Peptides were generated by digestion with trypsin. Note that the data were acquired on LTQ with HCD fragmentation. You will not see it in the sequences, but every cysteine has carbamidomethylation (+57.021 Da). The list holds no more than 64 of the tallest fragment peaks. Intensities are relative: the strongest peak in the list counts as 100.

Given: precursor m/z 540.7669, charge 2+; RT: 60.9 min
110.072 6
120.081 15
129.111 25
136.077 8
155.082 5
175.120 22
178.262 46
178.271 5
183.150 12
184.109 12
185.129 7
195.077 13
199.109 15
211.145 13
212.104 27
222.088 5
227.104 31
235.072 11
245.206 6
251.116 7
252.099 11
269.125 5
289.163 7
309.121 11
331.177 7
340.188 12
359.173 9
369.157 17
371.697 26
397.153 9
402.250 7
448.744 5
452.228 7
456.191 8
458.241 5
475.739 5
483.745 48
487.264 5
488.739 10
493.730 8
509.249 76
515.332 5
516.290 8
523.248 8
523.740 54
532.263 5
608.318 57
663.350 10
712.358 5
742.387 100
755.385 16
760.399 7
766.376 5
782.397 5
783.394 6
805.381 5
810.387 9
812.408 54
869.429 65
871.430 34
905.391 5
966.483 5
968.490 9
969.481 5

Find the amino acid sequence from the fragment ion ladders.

The 2+ precursor ion, m/z 540.7669, has neutral mass 1079.519 Da.

We read the y series from the C-terminus, starting from water plus a proton (19.018):
y1 175.120: +156.102 = R
y2 289.163: +114.043 = N
y3 452.228: +163.065 = Y
y4 509.249: +57.021 = G
y5 608.318: +99.069 = V
y6 755.385: +147.067 = F
y7 812.408: +57.023 = G
y8 869.429: +57.021 = G
y9 966.483: +97.054 = P
From: last y ion; to: whole peptide (MH+); difference: 114.04 = N

b ladder from the N-terminus, baseline proton = 1.007:
b2 212.104: +211.097 = a gap, perhaps N + P
b3 269.125: +57.021 = G

NPGGFVGYNR matches; calculated mass 1079.515 Da.

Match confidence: 99%
Peak assignments: y4 (509.25), y8 (869.43), y5 (608.32), y7 (812.41), y9²⁺ (483.75), b2 (212.10), y1 (175.12), y6 (755.39), F immonium (120.08), b2-NH3 (195.08), a2 (184.11), b4-NH3 (309.12), b3-NH3 (252.10), int(PGGF) (359.17), b5-NH3 (456.19), Y immonium (136.08), b3-H2O (251.12), y3 (452.23), y2 (289.16), int(PG) (155.08), int(PGGFV) (458.24), b3 (269.13), y9 (966.48)